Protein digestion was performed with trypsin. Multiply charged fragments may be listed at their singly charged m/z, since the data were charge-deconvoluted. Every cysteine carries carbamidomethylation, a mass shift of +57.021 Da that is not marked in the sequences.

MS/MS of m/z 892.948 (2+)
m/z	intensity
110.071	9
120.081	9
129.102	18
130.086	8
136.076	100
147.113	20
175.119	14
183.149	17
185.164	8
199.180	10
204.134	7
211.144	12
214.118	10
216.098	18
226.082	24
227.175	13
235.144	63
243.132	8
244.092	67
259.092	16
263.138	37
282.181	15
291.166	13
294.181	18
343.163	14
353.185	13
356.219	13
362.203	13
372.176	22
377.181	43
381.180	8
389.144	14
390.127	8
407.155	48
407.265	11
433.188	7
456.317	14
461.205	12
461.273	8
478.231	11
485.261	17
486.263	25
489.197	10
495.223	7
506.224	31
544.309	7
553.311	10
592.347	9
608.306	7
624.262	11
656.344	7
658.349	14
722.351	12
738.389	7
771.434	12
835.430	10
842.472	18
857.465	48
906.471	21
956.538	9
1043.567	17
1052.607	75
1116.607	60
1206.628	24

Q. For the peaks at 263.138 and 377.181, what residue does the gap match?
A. The spacing of 114.043 matches asparagine (N), whose residue mass is 114.043.

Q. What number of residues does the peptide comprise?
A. It contains 16 residues.

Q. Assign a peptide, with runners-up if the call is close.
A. YVNEYPIALNM[Oxidation]VASGK
Confidence: 99%

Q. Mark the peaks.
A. 136.076 (immonium Y), 1052.607 (y11-CH4SO), 235.144 (a2), 1116.607 (y11), 407.155 (internal NEY), 377.181 (b3), 263.138 (b2), 506.224 (b4), 906.471 (y9), 147.113 (y1), 216.098 (internal ASG), 129.102 (y1-H2O), 842.472 (y9-CH4SO), 282.181 (internal PIA), 389.144 (internal NEY-H2O), 343.163 (internal VNE), 658.349 (y7-CH4SO), 362.203 (y4), 291.166 (y3), 771.434 (y8-CH4SO), 722.351 (y7), 478.231 (a4), 835.430 (y8), 489.197 (b4-NH3), 130.086 (y1-NH3), 461.273 (y5), 204.134 (y2), 656.344 (internal PIALNM[Oxidation]), 544.309 (y6-CH4SO), 608.306 (y6)

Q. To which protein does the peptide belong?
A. Sorbitol dehydrogenase (LOC118274164, A0A9R0EPK3, Spodoptera frugiperda), residues 297 to 312; number of other genes with the same peptide: 1.

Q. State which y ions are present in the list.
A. y1, y2, y3, y4, y5, y6, y7, y8, y9 and y11.

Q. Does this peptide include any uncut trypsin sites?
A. No site was missed.

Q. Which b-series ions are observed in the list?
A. b2, b3 and b4.